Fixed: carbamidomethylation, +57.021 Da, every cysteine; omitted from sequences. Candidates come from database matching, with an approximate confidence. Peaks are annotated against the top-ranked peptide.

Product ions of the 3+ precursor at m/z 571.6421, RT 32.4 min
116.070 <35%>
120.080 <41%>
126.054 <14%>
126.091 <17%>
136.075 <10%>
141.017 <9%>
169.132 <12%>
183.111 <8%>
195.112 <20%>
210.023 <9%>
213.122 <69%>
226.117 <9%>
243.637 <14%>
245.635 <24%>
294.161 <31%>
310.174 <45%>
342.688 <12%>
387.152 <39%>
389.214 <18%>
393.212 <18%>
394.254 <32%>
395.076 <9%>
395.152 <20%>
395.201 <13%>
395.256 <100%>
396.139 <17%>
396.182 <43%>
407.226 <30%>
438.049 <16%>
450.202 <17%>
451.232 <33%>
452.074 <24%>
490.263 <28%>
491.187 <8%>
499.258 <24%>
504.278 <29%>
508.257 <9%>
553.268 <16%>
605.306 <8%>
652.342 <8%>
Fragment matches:
m/z 116.070: y1
m/z 120.080: Imm-F
m/z 195.112: y2-H2O
m/z 213.122: y2
m/z 310.174: y3
m/z 389.214: y4-H2O
m/z 393.212: b4
m/z 407.226: y4
m/z 490.263: b5
m/z 504.278: y5
Likeliest peptide: PTPPPPPPSFPPPPPPP (confidence 90%)
PTMs: none; Elemental formula: C86H121N17O20; Calculated mass: 1711.8974 Da; Precursor error: +4.1 ppm; Intensity explained: 35%; Backbone bonds with an ion: 7 of 16; From protein: Espin (ESPN, B1AK53); Location: 428-444; Observed mass: 1711.904 Da; Residues the ladder does not order: P1-P4, P6-P12

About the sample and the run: Sample origin: Homo sapiens. Sample details: material: urine; clinical group: healthy; extract: endogenous peptide fraction (ultrafiltrate); fraction: fraction 3-5; method: LC-MS/MS, Q Exactive. Fragmentation technique: HCD.